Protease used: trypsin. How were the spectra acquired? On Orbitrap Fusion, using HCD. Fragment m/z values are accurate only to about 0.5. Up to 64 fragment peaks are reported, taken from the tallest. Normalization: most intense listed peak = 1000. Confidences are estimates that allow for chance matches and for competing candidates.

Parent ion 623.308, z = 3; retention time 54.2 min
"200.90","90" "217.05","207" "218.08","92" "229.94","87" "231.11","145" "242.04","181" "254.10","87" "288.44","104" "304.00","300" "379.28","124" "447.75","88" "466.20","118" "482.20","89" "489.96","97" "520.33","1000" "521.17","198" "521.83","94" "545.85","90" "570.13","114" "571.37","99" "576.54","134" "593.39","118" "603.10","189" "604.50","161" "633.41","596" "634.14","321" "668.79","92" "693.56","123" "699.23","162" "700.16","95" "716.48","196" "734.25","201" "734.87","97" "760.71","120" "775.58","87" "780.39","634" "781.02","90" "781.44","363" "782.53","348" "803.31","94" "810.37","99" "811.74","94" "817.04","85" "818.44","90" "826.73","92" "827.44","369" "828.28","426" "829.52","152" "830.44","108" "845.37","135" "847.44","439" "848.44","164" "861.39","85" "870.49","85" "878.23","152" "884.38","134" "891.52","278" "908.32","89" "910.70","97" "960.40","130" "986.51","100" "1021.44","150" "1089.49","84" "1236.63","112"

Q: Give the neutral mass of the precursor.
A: (m/z − 1.00728) × 3 = 1866.902 Da.

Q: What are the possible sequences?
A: LMDKETELQFISEER (0.99)

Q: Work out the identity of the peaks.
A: y4+ 520.33 | y6+ 780.39 | y5+ 633.41 | b7+ or b14++ 847.44 | y2+ 304.00 | a2+ or y3++ 217.05 | y4+ isotope 521.17 | y14++ 878.23 | y8+ 1021.44 | b8+ 960.40 | y7+ 908.32

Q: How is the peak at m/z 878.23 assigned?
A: mz=878.23; ion=y14++; description=the last 14 residues (MDKETELQFISEER), charge 2+